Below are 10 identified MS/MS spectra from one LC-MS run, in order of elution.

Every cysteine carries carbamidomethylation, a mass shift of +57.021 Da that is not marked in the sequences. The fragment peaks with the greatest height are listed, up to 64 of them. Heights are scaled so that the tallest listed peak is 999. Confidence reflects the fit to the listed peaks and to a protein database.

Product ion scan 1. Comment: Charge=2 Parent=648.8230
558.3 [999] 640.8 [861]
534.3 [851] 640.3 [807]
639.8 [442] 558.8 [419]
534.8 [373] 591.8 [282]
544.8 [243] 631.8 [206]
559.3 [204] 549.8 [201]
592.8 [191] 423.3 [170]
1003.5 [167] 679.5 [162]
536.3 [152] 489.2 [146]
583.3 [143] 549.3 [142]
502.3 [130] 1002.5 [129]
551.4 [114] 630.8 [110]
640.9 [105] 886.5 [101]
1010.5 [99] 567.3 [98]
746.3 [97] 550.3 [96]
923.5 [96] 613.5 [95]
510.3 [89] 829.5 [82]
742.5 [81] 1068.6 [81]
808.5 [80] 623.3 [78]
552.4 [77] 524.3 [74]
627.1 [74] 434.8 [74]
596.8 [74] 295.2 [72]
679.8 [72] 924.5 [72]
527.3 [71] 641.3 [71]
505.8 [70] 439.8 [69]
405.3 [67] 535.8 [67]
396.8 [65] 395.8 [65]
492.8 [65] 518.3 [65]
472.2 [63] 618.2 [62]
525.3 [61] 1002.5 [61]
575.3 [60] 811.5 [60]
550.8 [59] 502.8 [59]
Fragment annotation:
- y(2)+, 295.2
- y(3)-H2O+, 405.3
- y(3)+, 423.3
- b(5)-NH3+, 472.2
- b(5)+, 489.2
- y(8)++, 505.8
- y(9)++ or y(4)-NH3+, 534.3
- y(4)+, 551.4
- b(10)++, 558.3
- y(10)++, 591.8
- b(6)+, 618.2
- p-H2O++, 639.8
- y(5)+, 679.5
- b(7)+, 746.3
- y(6)+, 808.5
- y(7)+, 923.5
- y(7)+ isotope, 924.5
- b(9)+, 1002.5
- y(8)+, 1010.5
Sequence: NDGSDEKKKLY
Est. probability: 0.99
PTMs: none | Precursor mass error: -3.3 ppm | Share of listed intensity explained: 38% | Backbone bonds with an ion: 9 of 10 | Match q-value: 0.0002 | Neutral mass: 1295.631 Da | Residues the ladder does not order: D2-G3

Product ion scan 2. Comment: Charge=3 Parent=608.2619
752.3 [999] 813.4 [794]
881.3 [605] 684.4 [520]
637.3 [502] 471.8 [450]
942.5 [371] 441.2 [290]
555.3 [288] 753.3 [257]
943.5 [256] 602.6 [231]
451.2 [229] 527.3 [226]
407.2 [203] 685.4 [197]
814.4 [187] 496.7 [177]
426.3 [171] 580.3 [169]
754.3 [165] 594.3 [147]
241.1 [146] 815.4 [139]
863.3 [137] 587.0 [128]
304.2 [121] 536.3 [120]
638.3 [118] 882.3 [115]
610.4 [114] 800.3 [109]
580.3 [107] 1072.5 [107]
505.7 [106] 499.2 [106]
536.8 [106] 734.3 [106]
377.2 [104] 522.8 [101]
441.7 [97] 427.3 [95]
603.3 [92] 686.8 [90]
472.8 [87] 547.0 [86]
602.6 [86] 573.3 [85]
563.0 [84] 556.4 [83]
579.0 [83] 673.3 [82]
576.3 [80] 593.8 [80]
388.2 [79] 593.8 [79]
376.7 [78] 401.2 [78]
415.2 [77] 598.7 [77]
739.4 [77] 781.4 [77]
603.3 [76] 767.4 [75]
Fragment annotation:
- y(2)+, 304.2
- y(6)++, 376.7
- b(7)++, 407.2
- b(4)+, 426.3
- y(7)++, 441.2
- y(3)+, 451.2
- b(8)++, 471.8
- y(8)++, 505.7
- b(9)-H2O++ or a(5)+, 527.3
- b(9)++, 536.3
- b(5)+, 555.3
- b(5)+ isotope, 556.4
- y(4)+, 580.3
- b(10)++, 593.8
- p-H2O+++, 602.6
- y(5)+, 637.3
- y(5)+ isotope, 638.3
- b(6)+, 684.4
- b(6)+ isotope, 685.4
- b(12)++, 686.8
- y(6)-H2O+, 734.3
- y(6)+, 752.3
- y(6)+ isotope, 753.3
- b(7)+, 813.4
- b(7)+ isotope, 814.4
- y(7)+, 881.3
- y(7)+ isotope, 882.3
- b(8)+, 942.5
- b(8)+ isotope, 943.5
Sequence: IRGVEEEEEDGEM(+15.99)RE
Est. probability: 0.99
PTMs: oxidation on M13 | Precursor mass error: -2.6 ppm | Share of listed intensity explained: 69% | Backbone bonds with an ion: 10 of 14 | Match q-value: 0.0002 | Neutral mass: 1821.764 Da | Residues the ladder does not order: I1-V4, R14-E15

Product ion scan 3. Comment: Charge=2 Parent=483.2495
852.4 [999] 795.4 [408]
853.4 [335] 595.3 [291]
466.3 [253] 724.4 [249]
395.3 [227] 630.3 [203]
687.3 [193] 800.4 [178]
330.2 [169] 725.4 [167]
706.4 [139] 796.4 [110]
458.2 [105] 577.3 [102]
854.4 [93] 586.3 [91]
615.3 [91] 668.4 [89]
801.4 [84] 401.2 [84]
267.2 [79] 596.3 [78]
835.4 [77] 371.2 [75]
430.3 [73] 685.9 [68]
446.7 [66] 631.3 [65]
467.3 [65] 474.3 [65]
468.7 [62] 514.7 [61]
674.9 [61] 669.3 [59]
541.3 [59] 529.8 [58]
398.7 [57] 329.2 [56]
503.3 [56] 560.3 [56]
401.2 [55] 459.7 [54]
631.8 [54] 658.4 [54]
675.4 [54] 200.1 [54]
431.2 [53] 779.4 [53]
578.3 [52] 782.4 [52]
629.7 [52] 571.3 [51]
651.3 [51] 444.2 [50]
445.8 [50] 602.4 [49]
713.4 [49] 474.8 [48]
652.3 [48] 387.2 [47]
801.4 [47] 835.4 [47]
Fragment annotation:
- y(2)+, 267.2
- b(4)+, 371.2
- y(3)+, 395.3
- y(4)+, 466.3
- y(4)+ isotope, 467.3
- b(6)+, 571.3
- y(5)-H2O+, 577.3
- y(5)+, 595.3
- y(5)+ isotope, 596.3
- y(6)-H2O+, 706.4
- y(6)+, 724.4
- b(8)-H2O+, 782.4
- y(7)+, 795.4
- y(7)+ isotope, 796.4
- b(8)+, 800.4
- b(8)+ isotope, 801.4
- y(8)-NH3+, 835.4
- y(8)+, 852.4
- y(8)+ isotope, 853.4
Sequence: LGAEEAKTF
Est. probability: 0.99
PTMs: none | Precursor mass error: -2.2 ppm | Share of listed intensity explained: 54% | Backbone bonds with an ion: 8 of 8 | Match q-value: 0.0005 | Neutral mass: 964.484 Da | Residues the ladder does not order: none

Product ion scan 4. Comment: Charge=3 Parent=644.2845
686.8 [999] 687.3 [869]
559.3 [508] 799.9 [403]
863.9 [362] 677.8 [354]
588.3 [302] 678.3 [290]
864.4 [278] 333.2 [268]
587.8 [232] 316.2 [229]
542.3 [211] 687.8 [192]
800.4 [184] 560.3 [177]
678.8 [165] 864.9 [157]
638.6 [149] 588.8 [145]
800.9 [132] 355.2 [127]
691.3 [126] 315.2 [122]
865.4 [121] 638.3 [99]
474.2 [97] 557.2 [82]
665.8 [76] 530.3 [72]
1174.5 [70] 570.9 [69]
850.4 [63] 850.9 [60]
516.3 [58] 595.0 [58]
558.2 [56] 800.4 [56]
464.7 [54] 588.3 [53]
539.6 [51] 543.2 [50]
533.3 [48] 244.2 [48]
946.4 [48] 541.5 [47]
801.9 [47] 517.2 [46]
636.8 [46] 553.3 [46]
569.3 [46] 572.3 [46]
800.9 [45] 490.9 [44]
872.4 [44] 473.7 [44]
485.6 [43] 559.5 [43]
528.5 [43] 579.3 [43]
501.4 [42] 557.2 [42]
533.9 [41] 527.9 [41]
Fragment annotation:
- y(2)-H2O+, 315.2
- y(2)-NH3+ or b(9)+++, 316.2
- y(2)+, 333.2
- b(9)++, 473.7
- b(10)++, 530.3
- y(4)-NH3+, 542.3
- y(4)-NH3+ isotope, 543.2
- y(4)+, 559.3
- b(11)++, 587.8
- p-H2O+++, 638.6
- b(13)++, 686.8
- b(6)+, 691.3
- b(15)++, 799.9
- b(16)++, 863.9
- b(9)+, 946.4
- b(11)+, 1174.5
Sequence: HACAHNPTGIDPTPEQW
Est. probability: 0.90
PTMs: only the fixed ones | Precursor mass error: -5.8 ppm | Share of listed intensity explained: 42% | Backbone bonds with an ion: 7 of 16 | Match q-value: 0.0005 | Neutral mass: 1929.832 Da | Residues the ladder does not order: H1-N6, P7-G9, P12-T13, P14-E15

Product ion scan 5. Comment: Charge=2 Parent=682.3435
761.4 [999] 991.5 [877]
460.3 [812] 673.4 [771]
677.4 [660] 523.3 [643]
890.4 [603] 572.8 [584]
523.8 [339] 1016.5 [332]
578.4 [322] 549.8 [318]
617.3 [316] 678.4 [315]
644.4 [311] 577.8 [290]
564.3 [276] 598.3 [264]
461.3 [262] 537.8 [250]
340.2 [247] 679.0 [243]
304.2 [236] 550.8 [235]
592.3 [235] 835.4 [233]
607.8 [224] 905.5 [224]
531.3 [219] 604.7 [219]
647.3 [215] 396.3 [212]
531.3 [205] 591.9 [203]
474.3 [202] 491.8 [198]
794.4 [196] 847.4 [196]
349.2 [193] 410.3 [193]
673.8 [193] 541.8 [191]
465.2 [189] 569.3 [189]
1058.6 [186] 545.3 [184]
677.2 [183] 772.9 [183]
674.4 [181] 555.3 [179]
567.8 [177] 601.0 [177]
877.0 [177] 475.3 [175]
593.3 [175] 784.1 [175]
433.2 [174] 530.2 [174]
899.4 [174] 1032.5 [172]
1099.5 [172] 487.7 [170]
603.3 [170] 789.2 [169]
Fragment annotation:
- b(5)+, 474.3
- b(6)+, 603.3
- p-H2O++, 673.4
- y(7)+, 761.4
- b(8)+, 789.2
- y(8)+, 890.4
- b(9)-H2O+, 899.4
- y(9)+, 991.5
- b(10)+, 1016.5
Sequence: GAIMTEADKVSEL
Est. probability: 0.95
PTMs: none | Precursor mass error: +1.7 ppm | Share of listed intensity explained: 24% | Backbone bonds with an ion: 5 of 12 | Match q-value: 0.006 | Neutral mass: 1362.672 Da | Residues the ladder does not order: G1-M4, A7-D8, K9-V10, S11-L13

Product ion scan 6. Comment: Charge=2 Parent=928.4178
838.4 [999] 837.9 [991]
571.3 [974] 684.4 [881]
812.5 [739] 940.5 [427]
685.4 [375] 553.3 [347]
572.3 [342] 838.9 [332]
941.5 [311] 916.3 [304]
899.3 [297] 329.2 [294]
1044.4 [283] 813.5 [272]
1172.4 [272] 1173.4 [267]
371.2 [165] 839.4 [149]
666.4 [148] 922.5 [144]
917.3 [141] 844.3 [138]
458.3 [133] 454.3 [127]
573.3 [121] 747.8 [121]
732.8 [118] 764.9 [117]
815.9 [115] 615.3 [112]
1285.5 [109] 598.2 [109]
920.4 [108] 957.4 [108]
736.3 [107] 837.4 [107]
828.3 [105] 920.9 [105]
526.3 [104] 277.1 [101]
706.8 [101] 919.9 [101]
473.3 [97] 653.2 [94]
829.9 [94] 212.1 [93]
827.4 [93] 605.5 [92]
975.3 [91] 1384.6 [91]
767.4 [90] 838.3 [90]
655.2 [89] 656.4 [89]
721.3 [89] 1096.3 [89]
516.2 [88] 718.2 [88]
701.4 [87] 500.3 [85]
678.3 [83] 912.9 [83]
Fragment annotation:
- y(2)+, 329.2
- b(4)+, 371.2
- b(5)-H2O+, 454.3
- b(6)-H2O+, 553.3
- b(6)+, 571.3
- b(6)+ isotope, 572.3
- y(5)-NH3+, 598.2
- y(5)+, 615.3
- a(7)+, 656.4
- b(7)-H2O+, 666.4
- b(7)+, 684.4
- b(7)+ isotope, 685.4
- b(8)+, 812.5
- b(8)+ isotope, 813.5
- y(8)-NH3+, 899.3
- y(8)+, 916.3
- y(8)+ isotope, 917.3
- b(9)-H2O+, 922.5
- b(9)+, 940.5
- b(9)+ isotope, 941.5
- y(9)+, 1044.4
- y(10)+, 1172.4
- y(11)+, 1285.5
- y(12)+, 1384.6
Sequence: IAGETVIQQGDEGDNFY
Est. probability: 0.99
PTMs: none | Precursor mass error: -3.3 ppm | Share of listed intensity explained: 54% | Backbone bonds with an ion: 8 of 16 | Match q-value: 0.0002 | Neutral mass: 1854.821 Da | Residues the ladder does not order: I1-E4, G10-E12, G13-N15, F16-Y17

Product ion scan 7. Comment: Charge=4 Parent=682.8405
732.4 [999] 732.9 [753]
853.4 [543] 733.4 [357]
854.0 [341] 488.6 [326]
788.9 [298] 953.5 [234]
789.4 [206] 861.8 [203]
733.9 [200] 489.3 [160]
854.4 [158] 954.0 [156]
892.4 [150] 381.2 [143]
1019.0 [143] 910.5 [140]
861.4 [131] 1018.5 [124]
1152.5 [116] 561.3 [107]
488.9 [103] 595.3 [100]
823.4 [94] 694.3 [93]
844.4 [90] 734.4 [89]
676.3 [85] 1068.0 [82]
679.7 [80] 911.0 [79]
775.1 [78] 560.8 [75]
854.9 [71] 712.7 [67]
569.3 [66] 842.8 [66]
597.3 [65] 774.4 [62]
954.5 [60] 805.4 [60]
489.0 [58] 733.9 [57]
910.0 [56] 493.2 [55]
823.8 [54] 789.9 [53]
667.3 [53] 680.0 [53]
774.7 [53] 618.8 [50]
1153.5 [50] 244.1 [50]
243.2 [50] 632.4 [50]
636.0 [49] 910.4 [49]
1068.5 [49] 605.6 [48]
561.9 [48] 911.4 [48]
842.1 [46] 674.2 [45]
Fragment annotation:
- b(3)-H2O+, 244.1
- a(4)+, 381.2
- y(12)+++, 488.6
- y(9)++, 560.8
- b(6)+, 595.3
- b(7)-H2O+, 676.3
- b(7)+, 694.3
- y(12)++, 732.4
- y(13)++, 788.9
- b(8)+, 823.4
- y(14)-H2O++, 844.4
- y(14)++, 853.4
- y(7)-NH3+ or y(23)+++, 861.4
- b(9)-H2O+, 892.4
- y(15)++, 910.0
- b(9)+, 910.5
- y(16)++, 953.5
- y(17)++, 1018.5
- y(18)++, 1068.0
- b(11)+, 1152.5
- b(11)+ isotope, 1153.5
Sequence: FGGFGEVESIELPMDNKTNKRRGF
Est. probability: 0.99
PTMs: none | Precursor mass error: -4.0 ppm | Share of listed intensity explained: 46% | Backbone bonds with an ion: 8 of 23 | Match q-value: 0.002 | Neutral mass: 2727.333 Da | Residues the ladder does not order: F1-E6, P13-D15, N16-F24

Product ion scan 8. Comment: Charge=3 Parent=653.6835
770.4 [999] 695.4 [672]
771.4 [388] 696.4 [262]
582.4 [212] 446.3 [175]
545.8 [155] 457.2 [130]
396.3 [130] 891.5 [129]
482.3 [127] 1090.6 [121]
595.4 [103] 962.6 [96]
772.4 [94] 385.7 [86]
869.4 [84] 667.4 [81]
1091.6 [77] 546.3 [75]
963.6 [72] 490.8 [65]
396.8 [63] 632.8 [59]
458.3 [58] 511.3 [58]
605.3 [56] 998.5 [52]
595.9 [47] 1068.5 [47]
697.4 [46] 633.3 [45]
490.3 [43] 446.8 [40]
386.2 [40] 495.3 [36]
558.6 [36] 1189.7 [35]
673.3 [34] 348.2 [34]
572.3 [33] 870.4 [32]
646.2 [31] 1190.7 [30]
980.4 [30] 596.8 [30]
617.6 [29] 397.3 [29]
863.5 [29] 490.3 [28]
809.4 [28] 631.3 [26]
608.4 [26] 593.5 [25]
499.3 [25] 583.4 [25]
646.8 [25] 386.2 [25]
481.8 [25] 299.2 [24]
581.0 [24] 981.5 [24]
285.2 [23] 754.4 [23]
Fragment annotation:
- b(7)++, 348.2
- y(7)++, 385.7
- b(8)++, 396.8
- b(9)++, 446.3
- y(4)+, 457.2
- b(10)++, 481.8
- y(9)++, 499.3
- b(5)+, 511.3
- b(11)++, 545.8
- y(5)+, 572.3
- b(6)+, 582.4
- b(6)+ isotope, 583.4
- b(12)++, 595.4
- y(12)++, 632.8
- a(7)+, 667.4
- y(6)+, 673.3
- b(7)+, 695.4
- b(7)+ isotope, 696.4
- y(7)+, 770.4
- y(7)+ isotope, 771.4
- y(8)+, 869.4
- y(8)+ isotope, 870.4
- b(9)+, 891.5
- b(10)+, 962.6
- b(10)+ isotope, 963.6
- y(9)-NH3+, 980.4
- y(10)+, 1068.5
- b(11)+, 1090.6
- b(11)+ isotope, 1091.6
- b(12)+, 1189.7
- b(12)+ isotope, 1190.7
Sequence: RAPSVALPVAQVPTDPGHF
Est. probability: 0.99
PTMs: none | Precursor mass error: -4.4 ppm | Share of listed intensity explained: 75% | Backbone bonds with an ion: 11 of 18 | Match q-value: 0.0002 | Neutral mass: 1958.029 Da | Residues the ladder does not order: R1-V5, P16-F19

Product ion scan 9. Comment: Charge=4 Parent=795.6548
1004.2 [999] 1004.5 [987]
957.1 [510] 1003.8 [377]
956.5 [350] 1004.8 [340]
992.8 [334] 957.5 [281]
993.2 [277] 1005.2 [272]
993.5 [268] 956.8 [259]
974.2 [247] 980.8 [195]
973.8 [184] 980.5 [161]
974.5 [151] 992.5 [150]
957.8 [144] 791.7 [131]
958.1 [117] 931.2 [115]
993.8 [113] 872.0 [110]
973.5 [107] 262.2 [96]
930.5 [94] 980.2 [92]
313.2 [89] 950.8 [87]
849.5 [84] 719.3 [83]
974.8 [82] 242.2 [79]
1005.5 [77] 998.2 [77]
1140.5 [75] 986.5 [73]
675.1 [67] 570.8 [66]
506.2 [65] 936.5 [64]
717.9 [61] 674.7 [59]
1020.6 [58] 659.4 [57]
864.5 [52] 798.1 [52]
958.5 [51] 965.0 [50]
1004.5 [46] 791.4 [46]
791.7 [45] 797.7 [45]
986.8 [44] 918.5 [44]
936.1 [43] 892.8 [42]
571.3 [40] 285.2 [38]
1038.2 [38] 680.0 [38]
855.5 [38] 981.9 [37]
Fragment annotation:
- b(3)+, 242.2
- y(2)+, 262.2
- a(4)+, 285.2
- b(4)+, 313.2
- y(4)+, 506.2
- y(10)++, 570.8
- y(13)++, 719.3
- b(26)+++, 849.5
- b(18)++, 872.0
- b(28)+++, 930.5
- y(8)+, 956.5
- y(27)+++, 956.8
- b(29)+++, 973.8
- y(28)+++, 980.5
- b(30)+++, 992.8
- y(29)+++, 1004.2
- b(21)++, 1020.6
- y(10)+, 1140.5
Sequence: AVAAPPLARQEGKAGPDLPSLPSHALEDEGW
Est. probability: 0.90
PTMs: none | Precursor mass error: -4.6 ppm | Share of listed intensity explained: 34% | Backbone bonds with an ion: 11 of 30 | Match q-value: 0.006 | Neutral mass: 3178.590 Da | Residues the ladder does not order: A1-V2, P5-L18, P19-L21, P22-S23, H24-L26

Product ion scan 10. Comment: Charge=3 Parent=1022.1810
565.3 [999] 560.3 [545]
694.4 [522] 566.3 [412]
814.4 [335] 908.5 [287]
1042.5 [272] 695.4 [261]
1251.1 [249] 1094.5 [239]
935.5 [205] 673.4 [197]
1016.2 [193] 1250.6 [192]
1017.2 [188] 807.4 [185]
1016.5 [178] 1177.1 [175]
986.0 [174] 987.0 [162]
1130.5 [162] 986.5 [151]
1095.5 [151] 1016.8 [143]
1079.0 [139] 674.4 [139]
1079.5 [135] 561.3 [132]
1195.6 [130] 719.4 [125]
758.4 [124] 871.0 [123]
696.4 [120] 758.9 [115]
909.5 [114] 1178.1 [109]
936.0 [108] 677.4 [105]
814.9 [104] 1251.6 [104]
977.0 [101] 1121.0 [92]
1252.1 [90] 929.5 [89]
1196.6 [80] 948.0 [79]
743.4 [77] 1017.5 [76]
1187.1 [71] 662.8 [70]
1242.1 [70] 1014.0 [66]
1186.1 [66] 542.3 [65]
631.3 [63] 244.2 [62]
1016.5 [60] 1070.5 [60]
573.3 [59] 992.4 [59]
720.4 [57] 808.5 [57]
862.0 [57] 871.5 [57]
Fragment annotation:
- b(3)+, 244.2
- y(6)+, 565.3
- y(6)+ isotope, 566.3
- b(6)+, 573.3
- y(13)++, 662.8
- y(7)+, 694.4
- y(7)+ isotope, 695.4
- y(14)++, 719.4
- y(8)+, 807.4
- y(8)+ isotope, 808.5
- b(16)++, 814.4
- b(17)-H2O++, 862.0
- b(17)++, 871.0
- y(9)+, 908.5
- y(9)+ isotope, 909.5
- b(9)+, 929.5
- b(18)++, 935.5
- b(19)-H2O++, 977.0
- b(19)++, 986.0
- p-H2O+++, 1016.2
- b(10)+, 1042.5
- b(21)++, 1079.0
- y(11)+, 1094.5
- y(11)+ isotope, 1095.5
- b(22)-NH3++ or b(22)-H2O++, 1121.0
- b(23)-H2O++, 1177.1
- b(23)++, 1186.1
- y(12)+, 1195.6
- y(12)+ isotope, 1196.6
- b(24)++, 1251.1
Sequence: TAAAEEEKVLGETANILETGETLEPAGAHL
Est. probability: 0.90
PTMs: none | Precursor mass error: -1.2 ppm | Share of listed intensity explained: 59% | Backbone bonds with an ion: 12 of 29 | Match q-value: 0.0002 | Neutral mass: 3063.521 Da | Residues the ladder does not order: T1-A3, A4-E6, E7-V9, G11-I16, G20-E21, P25-L30

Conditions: Sample origin: Homo sapiens. Digestion was done with chymotrypsin. Data were collected on timsTOF Pro 2. Fragment masses are of low resolution, good to about 0.5 m/z.